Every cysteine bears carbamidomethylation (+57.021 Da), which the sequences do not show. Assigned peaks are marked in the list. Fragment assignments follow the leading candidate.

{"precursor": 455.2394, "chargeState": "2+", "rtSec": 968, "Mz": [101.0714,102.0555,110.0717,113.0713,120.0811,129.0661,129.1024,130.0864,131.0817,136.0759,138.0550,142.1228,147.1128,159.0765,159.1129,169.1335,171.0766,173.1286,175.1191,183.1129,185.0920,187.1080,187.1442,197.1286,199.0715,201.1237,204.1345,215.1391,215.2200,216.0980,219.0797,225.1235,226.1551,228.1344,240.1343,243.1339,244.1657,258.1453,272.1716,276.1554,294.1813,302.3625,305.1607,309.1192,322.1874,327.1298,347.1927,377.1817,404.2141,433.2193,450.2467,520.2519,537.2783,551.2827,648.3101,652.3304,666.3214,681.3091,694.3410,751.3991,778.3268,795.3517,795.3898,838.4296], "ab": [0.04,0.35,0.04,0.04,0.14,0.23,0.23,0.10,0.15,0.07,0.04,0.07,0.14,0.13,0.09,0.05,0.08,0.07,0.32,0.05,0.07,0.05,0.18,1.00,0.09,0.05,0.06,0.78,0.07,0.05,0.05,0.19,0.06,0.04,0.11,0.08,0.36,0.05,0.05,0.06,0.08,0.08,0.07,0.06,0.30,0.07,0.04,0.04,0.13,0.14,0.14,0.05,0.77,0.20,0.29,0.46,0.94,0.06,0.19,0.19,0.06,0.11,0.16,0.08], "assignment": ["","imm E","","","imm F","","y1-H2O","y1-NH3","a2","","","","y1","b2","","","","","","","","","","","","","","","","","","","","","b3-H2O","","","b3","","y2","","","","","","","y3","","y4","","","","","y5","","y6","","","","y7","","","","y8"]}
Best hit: ASVTFGAEK 0.99
PTMs: none; Elemental formula: C40H64N10O14; Monoisotopic mass: 908.4603 Da; Mass error: +4.3 ppm; Explained intensity: 24%; Bond coverage: 8 of 8; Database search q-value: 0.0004; Order taken from the database: none

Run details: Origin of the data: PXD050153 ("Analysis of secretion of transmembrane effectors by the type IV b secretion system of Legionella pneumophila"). This sample is of Legionella pneumophila origin. Digestion of the proteins employed trypsin. Mass spectrometer Q Exactive, fragmentation HCD.